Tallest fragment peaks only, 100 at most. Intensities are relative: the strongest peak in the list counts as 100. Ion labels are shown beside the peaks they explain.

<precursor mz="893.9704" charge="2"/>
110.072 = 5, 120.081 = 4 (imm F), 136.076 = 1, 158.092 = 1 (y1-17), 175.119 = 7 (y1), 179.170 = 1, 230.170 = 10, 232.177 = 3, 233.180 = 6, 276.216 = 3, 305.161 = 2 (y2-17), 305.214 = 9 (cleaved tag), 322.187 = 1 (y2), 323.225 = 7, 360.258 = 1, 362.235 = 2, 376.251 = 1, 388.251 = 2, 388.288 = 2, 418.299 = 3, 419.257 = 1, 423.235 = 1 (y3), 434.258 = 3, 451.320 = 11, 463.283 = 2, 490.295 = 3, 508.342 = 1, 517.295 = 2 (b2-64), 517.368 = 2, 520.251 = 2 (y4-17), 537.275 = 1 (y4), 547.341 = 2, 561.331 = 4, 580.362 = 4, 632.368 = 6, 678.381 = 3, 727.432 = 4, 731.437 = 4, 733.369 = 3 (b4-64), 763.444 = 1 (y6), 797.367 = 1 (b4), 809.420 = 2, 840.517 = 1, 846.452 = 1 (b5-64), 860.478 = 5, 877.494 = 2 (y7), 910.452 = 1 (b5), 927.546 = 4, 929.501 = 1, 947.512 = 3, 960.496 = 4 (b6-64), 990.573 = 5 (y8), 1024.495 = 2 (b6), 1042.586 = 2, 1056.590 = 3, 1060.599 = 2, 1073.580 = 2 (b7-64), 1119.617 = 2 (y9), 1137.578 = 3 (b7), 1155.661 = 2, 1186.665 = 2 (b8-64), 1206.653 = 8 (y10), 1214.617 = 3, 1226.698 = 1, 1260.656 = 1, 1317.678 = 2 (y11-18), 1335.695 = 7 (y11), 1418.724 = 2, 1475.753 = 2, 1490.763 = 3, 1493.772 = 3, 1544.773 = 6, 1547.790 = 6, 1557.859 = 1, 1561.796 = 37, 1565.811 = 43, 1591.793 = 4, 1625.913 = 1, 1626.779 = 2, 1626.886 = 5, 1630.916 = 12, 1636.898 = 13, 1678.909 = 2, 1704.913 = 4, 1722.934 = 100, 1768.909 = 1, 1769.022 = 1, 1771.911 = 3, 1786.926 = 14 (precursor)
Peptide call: (tmtpro)-M(ox)ESELNLLNTFR
Posterior probability: 90%
Modifications: a TMTpro tag on the N-terminus and oxidation on M1; Monoisotopic mass: 1785.9256 Da; Error: +0.4 ppm; Share of listed intensity explained: 19%; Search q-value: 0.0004; Species: Python bivittatus

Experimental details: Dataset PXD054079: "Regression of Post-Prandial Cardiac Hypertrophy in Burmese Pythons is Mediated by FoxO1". Sample species: Python bivittatus. Digestion was done with trypsin. Mass spectrometer: Q Exactive HF-X. Processing: isotope clusters collapsed and converted to charge 1; other peaks left as measured.